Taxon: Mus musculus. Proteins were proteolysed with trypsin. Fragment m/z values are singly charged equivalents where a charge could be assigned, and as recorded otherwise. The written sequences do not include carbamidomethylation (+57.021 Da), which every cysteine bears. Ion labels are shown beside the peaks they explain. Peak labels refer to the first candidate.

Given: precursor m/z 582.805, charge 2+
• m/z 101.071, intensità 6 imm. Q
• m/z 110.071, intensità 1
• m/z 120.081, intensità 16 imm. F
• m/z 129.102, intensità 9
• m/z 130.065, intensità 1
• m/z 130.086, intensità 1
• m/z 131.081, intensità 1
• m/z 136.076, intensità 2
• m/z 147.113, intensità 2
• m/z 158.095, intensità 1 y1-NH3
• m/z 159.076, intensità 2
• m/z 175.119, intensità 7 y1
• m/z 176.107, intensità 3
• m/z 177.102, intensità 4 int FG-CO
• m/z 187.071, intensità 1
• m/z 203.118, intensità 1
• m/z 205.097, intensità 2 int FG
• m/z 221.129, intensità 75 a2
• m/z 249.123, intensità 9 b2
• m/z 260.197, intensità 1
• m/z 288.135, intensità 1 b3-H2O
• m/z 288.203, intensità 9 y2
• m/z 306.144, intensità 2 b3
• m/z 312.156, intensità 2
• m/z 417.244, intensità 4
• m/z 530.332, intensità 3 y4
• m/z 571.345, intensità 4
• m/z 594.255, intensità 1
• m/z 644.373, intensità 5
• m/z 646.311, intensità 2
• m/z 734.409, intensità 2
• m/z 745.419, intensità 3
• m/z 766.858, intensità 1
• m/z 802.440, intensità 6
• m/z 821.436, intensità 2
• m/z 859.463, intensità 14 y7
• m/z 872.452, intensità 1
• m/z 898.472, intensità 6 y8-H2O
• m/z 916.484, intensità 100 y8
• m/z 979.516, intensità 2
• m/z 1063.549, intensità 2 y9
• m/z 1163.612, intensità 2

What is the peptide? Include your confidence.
{"TFGQNSEIIR": "95%"}

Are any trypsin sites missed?
No, none.